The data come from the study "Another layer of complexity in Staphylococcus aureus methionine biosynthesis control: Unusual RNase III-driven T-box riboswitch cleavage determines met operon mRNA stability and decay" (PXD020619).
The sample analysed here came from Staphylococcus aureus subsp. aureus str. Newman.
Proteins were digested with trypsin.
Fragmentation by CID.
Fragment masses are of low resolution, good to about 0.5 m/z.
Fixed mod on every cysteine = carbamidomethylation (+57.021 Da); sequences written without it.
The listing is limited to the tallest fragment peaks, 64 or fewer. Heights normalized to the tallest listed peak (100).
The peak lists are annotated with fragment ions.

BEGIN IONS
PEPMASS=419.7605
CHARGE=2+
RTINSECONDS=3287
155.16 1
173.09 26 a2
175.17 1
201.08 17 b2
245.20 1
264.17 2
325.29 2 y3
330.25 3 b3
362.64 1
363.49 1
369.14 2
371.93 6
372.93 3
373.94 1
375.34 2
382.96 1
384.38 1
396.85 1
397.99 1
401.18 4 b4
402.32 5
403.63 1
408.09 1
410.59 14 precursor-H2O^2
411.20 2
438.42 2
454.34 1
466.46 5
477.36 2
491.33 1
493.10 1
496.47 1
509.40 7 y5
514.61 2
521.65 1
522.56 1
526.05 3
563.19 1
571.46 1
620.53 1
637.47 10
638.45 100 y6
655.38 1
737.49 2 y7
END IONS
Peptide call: TVEALGLK[+8.0142] (99%)
Chemical formula: C31[13C]6H67N7[15N]2O12
Calculated monoisotopic mass: 837.5051 Da
Precursor mass error: +1.6 ppm
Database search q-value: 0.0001
Protein match: Large ribosomal subunit protein uL30 (rpmD, A6QJ74)
Species: Staphylococcus aureus
Neutral mass: 837.506 Da